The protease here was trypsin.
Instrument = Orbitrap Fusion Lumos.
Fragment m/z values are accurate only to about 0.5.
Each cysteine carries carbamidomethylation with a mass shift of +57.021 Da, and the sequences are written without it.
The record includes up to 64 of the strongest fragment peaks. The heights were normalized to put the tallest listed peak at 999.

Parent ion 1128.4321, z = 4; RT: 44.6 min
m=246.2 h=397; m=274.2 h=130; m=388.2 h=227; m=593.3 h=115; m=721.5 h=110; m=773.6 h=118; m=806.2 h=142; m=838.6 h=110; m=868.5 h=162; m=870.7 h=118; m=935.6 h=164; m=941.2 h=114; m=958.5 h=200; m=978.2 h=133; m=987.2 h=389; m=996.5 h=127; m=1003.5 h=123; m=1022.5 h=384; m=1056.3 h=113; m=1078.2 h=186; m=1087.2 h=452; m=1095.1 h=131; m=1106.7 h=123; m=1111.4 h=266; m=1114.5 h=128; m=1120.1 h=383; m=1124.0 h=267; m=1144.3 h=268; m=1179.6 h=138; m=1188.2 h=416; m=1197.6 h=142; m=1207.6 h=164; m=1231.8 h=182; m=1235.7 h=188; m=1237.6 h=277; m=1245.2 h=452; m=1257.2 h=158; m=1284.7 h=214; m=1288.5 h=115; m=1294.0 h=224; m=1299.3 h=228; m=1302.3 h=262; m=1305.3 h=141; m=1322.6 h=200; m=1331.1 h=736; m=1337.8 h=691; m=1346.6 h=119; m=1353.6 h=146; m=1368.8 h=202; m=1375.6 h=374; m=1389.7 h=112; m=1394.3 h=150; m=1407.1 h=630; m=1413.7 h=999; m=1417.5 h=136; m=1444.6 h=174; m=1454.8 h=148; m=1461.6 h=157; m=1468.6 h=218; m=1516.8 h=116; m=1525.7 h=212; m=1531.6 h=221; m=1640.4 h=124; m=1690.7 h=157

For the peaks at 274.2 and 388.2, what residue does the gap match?
Difference 114.0, in line with asparagine (N) (residue mass 114.0).

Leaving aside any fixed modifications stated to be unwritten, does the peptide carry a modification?
The answer is no.

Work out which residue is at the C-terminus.
Arginine (R)

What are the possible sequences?
CININWRCDNDNDCGDNSDEAGCSHSCSSNQFKCNSGR (0.99)

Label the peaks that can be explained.
a2: 246.2
b2: 274.2
b3: 388.2
y5: 593.3
y6: 721.5
y7: 868.5
y25+++: 941.2
y16++: 958.5
y17++: 987.2
y8: 996.5
y18++: 1022.5
y19++: 1087.2
p-H2O++++: 1124.0
y20++: 1144.3
y21++: 1188.2
y10: 1197.6
y32+++: 1237.6
y22++: 1245.2
y11: 1284.7
y23++: 1302.3
y24++: 1331.1
y34+++: 1337.8
b10: 1346.6
y35+++: 1375.6
y12: 1444.6
b11: 1461.6
y26++: 1468.6
y27-H2O++: 1516.8
y13: 1531.6
y29++: 1640.4
b13: 1690.7

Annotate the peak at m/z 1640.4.
The signal at m/z 1640.4 is annotated y29++: the last 29 residues (NDNDCGDNSDEAGCSHSCSSNQFKCNSGR), charge 2+.

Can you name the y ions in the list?
y5, y6, y7, y8, y10, y11, y12, y13, y16, y17, y18, y19, y20, y21, y22, y23, y24, y25, y26, y29, y32, y34 and y35.

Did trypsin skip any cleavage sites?
Number missed: 2, directly after R7 and K33.